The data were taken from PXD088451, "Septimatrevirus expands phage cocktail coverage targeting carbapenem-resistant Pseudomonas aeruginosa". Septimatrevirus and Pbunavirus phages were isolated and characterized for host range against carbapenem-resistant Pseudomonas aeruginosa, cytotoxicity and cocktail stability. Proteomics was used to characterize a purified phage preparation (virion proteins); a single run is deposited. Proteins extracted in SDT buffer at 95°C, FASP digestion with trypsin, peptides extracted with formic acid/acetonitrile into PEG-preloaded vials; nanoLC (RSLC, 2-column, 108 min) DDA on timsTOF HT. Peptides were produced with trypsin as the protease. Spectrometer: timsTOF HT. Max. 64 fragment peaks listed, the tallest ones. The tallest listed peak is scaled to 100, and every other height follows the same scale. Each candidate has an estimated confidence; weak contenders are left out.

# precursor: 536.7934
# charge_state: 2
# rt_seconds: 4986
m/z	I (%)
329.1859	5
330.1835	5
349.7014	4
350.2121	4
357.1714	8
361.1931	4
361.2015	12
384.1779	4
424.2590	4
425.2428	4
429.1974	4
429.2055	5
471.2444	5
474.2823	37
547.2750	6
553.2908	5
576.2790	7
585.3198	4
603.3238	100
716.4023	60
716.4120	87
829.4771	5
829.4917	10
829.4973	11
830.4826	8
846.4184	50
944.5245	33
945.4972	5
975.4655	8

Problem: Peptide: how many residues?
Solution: Residue count: 9.

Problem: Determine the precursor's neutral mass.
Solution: 1071.572 Da, i.e. (m/z − 1.00728) × 2.

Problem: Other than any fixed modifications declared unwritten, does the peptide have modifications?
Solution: No reportable modification.

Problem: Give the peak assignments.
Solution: {"603.3238": "y4", "716.4120": "y5", "474.2823": "y3", "944.5245": "y7", "361.2015": "y2", "829.4917": "y6", "357.1714": "b4", "471.2444": "DLLE internal", "585.3198": "y4-H2O", "349.7014": "y5-H2O++"}

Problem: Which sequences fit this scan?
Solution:
1. GADLLELWR (secure)

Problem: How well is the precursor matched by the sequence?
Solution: Calculated m/z 536.7929 implies an error of +0.9 ppm.